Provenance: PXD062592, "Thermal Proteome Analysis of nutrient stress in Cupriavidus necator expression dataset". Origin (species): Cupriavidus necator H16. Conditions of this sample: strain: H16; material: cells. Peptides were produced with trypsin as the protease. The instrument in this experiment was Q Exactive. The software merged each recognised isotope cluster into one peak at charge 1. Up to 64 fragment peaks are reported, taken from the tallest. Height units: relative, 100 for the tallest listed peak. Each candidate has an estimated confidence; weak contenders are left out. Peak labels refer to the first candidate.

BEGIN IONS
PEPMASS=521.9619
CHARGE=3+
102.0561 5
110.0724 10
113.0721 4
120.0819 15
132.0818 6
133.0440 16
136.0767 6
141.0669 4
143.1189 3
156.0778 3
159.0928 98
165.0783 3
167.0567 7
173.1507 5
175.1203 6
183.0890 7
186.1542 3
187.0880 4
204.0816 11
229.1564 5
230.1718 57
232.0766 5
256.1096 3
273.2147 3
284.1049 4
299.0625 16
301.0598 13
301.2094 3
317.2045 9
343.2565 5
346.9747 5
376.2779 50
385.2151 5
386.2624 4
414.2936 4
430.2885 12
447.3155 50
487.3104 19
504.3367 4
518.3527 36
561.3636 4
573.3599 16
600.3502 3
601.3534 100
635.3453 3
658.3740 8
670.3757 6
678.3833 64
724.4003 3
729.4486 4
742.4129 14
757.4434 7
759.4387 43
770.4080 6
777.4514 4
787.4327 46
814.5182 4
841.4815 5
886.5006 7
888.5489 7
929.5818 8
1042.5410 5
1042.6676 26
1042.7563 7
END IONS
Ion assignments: 133.0440 -> immonium C(cam), 159.0928 -> immonium W, 204.0816 -> int(C(+57.02)A-CO), 230.1718 -> intact tag, 232.0766 -> int(C(+57.02)A), 317.2045 -> b1, 376.2779 -> y1, 430.2885 -> b2, 447.3155 -> y2, 487.3104 -> b3, 518.3527 -> y3, 573.3599 -> a4, 601.3534 -> b4, 678.3833 -> y4, 759.4387 -> a5, 770.4080 -> b5-NH3, 777.4514 -> y5, 787.4327 -> b5, 886.5006 -> b6
Candidate sequences:
1. (+229.16)-SLGNWVC(+57.02)AAK(+229.16), 99%
Modifications: a TMT 6/10/11-plex tag on the N-terminus, carbamidomethylation on C7 and a TMT 6/10/11-plex tag on K10
Chemical formula: C64[13C]8H116N16[15N]2O18S
Calculated monoisotopic mass: 1562.8645 Da
Backbone bonds with an ion: 9 of 9
Taxon: Gallus gallus
Measured neutral mass: 1562.864 Da
Termini: one end was not made by the enzyme
Order taken from the database: none